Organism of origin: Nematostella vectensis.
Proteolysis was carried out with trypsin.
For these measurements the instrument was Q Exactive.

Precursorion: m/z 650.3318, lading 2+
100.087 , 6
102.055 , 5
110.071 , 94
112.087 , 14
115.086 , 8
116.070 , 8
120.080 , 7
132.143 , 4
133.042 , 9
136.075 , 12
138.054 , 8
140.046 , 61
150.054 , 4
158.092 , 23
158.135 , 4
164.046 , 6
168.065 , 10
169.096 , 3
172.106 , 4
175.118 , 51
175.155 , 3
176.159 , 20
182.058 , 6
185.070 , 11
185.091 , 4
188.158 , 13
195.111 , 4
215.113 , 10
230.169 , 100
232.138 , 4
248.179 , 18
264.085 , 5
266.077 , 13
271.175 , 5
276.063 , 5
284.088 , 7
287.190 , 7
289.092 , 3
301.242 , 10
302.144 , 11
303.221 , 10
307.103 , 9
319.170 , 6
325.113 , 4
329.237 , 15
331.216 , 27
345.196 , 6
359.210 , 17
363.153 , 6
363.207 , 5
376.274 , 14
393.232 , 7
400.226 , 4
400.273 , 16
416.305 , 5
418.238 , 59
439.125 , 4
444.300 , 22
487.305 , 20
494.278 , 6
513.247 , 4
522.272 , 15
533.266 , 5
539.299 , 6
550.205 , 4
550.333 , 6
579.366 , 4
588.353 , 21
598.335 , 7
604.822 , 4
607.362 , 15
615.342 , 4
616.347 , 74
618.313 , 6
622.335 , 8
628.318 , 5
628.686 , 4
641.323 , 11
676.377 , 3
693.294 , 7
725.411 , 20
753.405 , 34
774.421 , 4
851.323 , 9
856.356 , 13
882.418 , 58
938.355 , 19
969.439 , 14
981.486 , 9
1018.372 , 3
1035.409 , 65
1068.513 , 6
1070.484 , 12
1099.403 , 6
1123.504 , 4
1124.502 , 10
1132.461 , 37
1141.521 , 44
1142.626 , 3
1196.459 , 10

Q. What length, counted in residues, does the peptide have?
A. 9 residues in total.

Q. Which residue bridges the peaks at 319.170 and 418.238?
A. The spacing of 99.068 matches valine (V), whose residue mass is 99.068.

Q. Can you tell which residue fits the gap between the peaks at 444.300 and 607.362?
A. The two peaks differ by 163.062; this matches tyrosine (Y), residue mass 163.063.

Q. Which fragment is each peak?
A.
175.12: y1 +R
232.14: y2 +G
319.17: y3 +S
418.24: y4 +V
533.27: y5 +D
693.29: y6 +C[Carbamidomethyl]
856.36: y7 +Y
969.44: y8 +L
331.22: b1 +[TMT6plex]-T
444.30: b2 +L
607.36: b3 +Y
882.42: b5 +C[Carbamidomethyl]D
981.49: b6 +V
1068.51: b7 +S
158.09: y1-NH3
215.11: y2-NH3
302.14: y3-NH3
400.23: y4-H2O
303.22: a1
416.31: a2
579.37: a3
641.32: precursor-H2O++
439.13: int. YC[Carbamidomethyl]D
112.09: immonium R-NH3
133.04: immonium C(cam)
136.08: immonium Y
230.17: tag ion

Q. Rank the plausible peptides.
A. [TMT6plex]-TLYC[Carbamidomethyl]DVSGR (prob. 99%)

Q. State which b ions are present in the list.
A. b1, b2, b3, b5, b6 and b7.